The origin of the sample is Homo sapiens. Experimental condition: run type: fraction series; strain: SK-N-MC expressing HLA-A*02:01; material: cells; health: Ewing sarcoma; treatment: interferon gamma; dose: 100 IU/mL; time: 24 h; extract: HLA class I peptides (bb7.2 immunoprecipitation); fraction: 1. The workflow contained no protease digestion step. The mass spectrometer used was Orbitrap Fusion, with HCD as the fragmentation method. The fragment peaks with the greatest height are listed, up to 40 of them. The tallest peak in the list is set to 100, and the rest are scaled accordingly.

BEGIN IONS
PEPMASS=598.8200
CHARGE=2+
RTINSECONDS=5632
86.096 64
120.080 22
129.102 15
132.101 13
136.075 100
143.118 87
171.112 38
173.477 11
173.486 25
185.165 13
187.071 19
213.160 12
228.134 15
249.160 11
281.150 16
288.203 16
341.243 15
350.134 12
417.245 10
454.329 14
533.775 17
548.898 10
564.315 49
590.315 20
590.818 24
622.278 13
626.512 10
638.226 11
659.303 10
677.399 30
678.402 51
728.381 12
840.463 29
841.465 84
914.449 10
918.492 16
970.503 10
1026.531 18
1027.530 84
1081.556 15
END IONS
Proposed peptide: GLGEYLFERL
Estimated confidence: 99%
Also possible: none found
PTMs: none; Molecular formula: C56H85N13O16; Error: +1.4 ppm; Matched intensity: 50%; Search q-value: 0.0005; Protein: Ferritin light chain (FTL, P02792); Position in protein: 161-170; Precursor neutral mass: 1195.625 Da
Peaks accounted for: 136.075 immonium Y | 143.118 a2 | 86.096 immonium L/I | 564.315 y4 | 171.112 b2 | 677.399 y5 | 840.463 y6 | 120.080 immonium F | 187.071 GE internal | 1026.531 y8 | 288.203 y2 | 228.134 b3 | 132.101 y1 | 350.134 GEY internal | 417.245 y3